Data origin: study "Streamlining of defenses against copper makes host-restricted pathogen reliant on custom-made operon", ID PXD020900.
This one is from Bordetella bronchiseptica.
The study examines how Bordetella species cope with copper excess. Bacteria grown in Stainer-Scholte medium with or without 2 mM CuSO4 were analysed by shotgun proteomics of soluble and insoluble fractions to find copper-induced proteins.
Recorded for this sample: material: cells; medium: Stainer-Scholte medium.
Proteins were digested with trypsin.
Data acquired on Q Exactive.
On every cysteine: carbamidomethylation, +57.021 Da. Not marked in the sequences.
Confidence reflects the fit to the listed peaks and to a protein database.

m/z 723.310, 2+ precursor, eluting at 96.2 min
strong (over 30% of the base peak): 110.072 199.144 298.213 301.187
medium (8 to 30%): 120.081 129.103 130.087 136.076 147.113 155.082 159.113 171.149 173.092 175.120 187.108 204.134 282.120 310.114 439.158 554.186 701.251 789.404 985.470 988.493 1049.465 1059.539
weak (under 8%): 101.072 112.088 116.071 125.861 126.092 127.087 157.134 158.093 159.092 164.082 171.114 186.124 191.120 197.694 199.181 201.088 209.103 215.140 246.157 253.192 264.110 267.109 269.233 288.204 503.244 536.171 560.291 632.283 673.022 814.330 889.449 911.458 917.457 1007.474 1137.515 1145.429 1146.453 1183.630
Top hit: DGHEDFLESDPGK
Confidence: 99%
Also possible: nothing close
PTMs: none
Chemical formula: C61H88N16O25
Bond coverage: 9 of 12
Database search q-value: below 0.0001
Protein match: Aspartate--tRNA(Asp/Asn) ligase (aspS, Q7WR42)
Residues: 463-475
Neutral mass: 1444.605 Da
Marked peaks: Imm-H (110.072), Imm-F (120.081), int. PG-CO (127.087), y1-H2O (129.103), y1-NH3 (130.087), y1 (147.113), int. PG (155.082), y2-H2O (186.124), y2-NH3 (187.108), y2 (204.134), int. HE (267.109), a3 (282.120), y3 (301.187), b3 (310.114), b4 (439.158), y5 (503.244), b5-H2O (536.171), b5 (554.186), y6 (632.283), b6 (701.251), b7 (814.330), y9 (1007.474), b10 (1145.429)